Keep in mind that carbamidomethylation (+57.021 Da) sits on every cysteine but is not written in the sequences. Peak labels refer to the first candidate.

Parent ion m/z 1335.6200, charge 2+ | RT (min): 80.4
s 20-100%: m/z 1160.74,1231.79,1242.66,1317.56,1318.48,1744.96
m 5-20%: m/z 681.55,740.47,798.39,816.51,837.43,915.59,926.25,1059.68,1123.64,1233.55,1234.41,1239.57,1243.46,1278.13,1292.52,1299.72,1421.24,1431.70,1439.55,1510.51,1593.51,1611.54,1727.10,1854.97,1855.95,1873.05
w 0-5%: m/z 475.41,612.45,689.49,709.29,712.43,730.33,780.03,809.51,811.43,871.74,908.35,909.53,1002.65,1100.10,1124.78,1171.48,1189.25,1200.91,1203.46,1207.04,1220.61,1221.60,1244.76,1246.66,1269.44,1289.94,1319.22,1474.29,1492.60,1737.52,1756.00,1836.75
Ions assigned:
* 816.51 = y_7
* 915.59 = y_8
* 1002.65 = y_9
* 1059.68 = y_10
* 1160.74 = y_11
* 1231.79 = y_12
* 1431.70 = y_14
* 1744.96 = y_17
* 1873.05 = y_18
* 1100.10 = y_20 2+
* 1242.66 = y_23 2+
* 798.39 = b_7
* 926.25 = b_8
* 1239.57 = b_11
* 1439.55 = b_13
* 1510.51 = b_14
* 1756.00 = b_17
* 1233.55 = y_23-H2O 2+
* 908.35 = b_8-H2O
* 1221.60 = b_11-H2O
* 1492.60 = b_14-H2O
* 1836.75 = b_18-H2O
Peptide candidates: {"DAPGMYYQPSESIATGSVNSETIPR": "99%"}
Formula: C114H176N30O42S; Mass error: -0.9 ppm; Explained intensity: 55%; Backbone bonds with an ion: 11 of 24; From protein: Large ribosomal subunit protein mL58 (MRPL20, P22354); Location: 49-73; Species: Saccharomyces cerevisiae; Observed mass: 2669.225 Da; Order not shown by the fragments: D1-A2, P3-M5, P9-E11, S12-I13, N19-R25

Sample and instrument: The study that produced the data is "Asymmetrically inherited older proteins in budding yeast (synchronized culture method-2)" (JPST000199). The origin of the sample is Saccharomyces cerevisiae. Experimental condition: run type: fraction series; material: mother cells; time: one synchronized cell cycle from virgin G1 cells; fraction: 2. The protein sample was treated with trypsin for digestion. Instrument of acquisition: LTQ Orbitrap. Low-resolution MS/MS; allow 0.5 m/z on fragment masses.